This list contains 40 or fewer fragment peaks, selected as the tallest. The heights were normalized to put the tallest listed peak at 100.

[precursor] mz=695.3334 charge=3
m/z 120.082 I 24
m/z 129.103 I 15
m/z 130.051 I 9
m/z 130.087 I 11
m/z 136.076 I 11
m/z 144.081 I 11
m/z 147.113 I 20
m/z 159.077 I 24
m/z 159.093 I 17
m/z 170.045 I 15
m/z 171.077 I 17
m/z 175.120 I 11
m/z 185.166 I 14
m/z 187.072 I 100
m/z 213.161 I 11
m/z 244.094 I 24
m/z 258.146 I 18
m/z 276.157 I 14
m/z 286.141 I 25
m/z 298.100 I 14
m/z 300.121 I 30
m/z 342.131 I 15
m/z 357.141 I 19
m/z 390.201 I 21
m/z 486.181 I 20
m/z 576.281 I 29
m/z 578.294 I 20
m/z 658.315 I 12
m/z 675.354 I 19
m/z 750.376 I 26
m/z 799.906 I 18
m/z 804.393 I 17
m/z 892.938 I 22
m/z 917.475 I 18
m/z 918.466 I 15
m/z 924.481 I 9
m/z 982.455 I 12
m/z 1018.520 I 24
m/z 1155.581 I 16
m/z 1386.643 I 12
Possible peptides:
* (ac)-AGEGEVIAC(cam)HTLEVWNEK: near certain, 99%
Formula: C90H138N24O31S
Calculated monoisotopic mass: 2082.9681 Da
Bonds covered: 16 of 17
From protein: Thioredoxin H5 (TRX5, Q39241)
Organism: Arabidopsis thaliana
Observed mass: 2082.978 Da
Stretches of unproven order: A1-G2
Peak annotations:
y1-H2O	129.103
y1-NH3	130.087
y1	147.113
int(GE-CO)	159.077
W immonium	159.093
b2	171.077
int(VI-CO)	185.166
int(GE)	187.072
int(VI)	213.161
int(NE)	244.094
y2-H2O	258.146
y2	276.157
int(GEV)	286.141
int(C(cam)H)	298.100
b3	300.121
b4	357.141
y3	390.201
b5	486.181
y4	576.281
y9++	578.294
y10++	658.315
y5	675.354
y12++	750.376
y13++	799.906
y6	804.393
y15++	892.938
y7	917.475
y8	1018.520
y9	1155.581
y11	1386.643

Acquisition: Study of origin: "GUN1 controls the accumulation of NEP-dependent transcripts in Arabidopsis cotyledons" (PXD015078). This sample is of Arabidopsis thaliana origin. Recorded for this sample: strain: Col-0; genotype: wild type; material: seedlings (cotyledons); treatment: none (no lincomycin); time: 6 days after sowing; extract: soluble protein fraction. Digestion protease: trypsin. For these measurements the instrument was Q Exactive.